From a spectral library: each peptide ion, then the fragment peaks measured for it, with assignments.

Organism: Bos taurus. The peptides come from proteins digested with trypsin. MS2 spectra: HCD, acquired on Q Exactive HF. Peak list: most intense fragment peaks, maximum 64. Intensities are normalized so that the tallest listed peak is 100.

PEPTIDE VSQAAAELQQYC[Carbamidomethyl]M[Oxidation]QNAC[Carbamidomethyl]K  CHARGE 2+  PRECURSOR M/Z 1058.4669
147.37 17
204.09 20
216.82 84
216.84 100
297.16 20 b3-H2O
303.98 35
307.14 43 y2
340.16 18
358.17 18 internal SQAA
378.18 19 y3
379.19 19
492.22 33 y4
552.22 15
557.71 17
603.27 17
623.34 47
624.33 23
657.31 22 b7
927.34 48 y7
1090.40 50 y8
1091.43 21
1154.45 22
1218.48 35 y9
1245.67 77
1282.52 33 y10-CH4SO
1329.52 22 y10-NH3
1346.52 59 y10
1395.62 21
1459.62 32 y11
1588.66 35 y12
1659.69 28 y13
1731.77 22
1927.86 21
1979.13 19
How sure: 99%

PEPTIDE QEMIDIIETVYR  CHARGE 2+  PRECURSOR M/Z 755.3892
143.12 15
147.11 14
155.08 19
159.09 32
175.12 20 y1
187.11 13
197.13 12
201.12 16 internal TV
204.13 15
212.10 15
215.14 16
226.12 28
230.11 18 a2
240.10 34 b2-H2O
241.08 20 b2-NH3
242.15 12
258.11 35 b2
262.12 18
274.12 18
297.19 17
303.97 37
304.01 14
338.18 12 y2
371.14 22 b3-H2O
372.12 24 b3-NH3
389.15 22 b3
457.22 15
485.21 15 b4-NH3
538.30 21 y4
564.27 15
599.25 20 b5-H2O
600.24 24 b5-NH3
616.32 14
663.33 15
667.34 38 y5
689.66 14
724.32 13
725.34 16
733.38 19
744.34 13
746.38 81 prec-H2O²⁺
758.34 32
772.41 21
780.43 77 y6
809.41 12
823.39 15
824.40 16
871.44 20
893.50 45 y7
896.44 20
924.43 25
961.47 19
967.48 19
970.47 12
1008.54 100 y8
1037.51 24
1108.53 13
1116.51 15
1121.63 38 y9
1122.60 26
1123.58 20
1150.59 18
1252.65 43 y10
1541.69 14
How sure: 90%

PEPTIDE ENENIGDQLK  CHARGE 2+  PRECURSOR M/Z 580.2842
143.08 8
143.12 12
147.11 27 y1
154.05 12
155.08 7
171.08 8
172.11 13
173.13 11
175.12 28
183.11 7
187.11 18
209.06 9
211.11 7
213.03 8
215.14 21
223.11 29
226.08 28 b2-H2O
243.10 10
243.13 16
244.09 17 b2
251.10 11
260.20 14 y2
271.18 15
293.11 8
301.12 8 internal GDQ
303.99 35
312.12 19
330.13 79
338.14 8
345.16 22
355.13 13 b3-H2O
399.15 11
434.13 15
451.27 14
452.14 8
469.17 14 b4-H2O
472.72 7
503.28 12 y4
509.24 36
537.24 9
547.24 28
560.30 100 y5
562.30 26
563.28 12
566.84 7
571.79 16
572.28 9
627.26 7
660.33 26
673.31 29
673.41 14
690.16 7
690.27 10
747.42 11
787.43 23 y7
789.38 11
836.88 8
860.45 18
882.39 7
916.47 21 y8
918.41 37
924.44 17
944.44 12
1047.46 14
How sure: 99%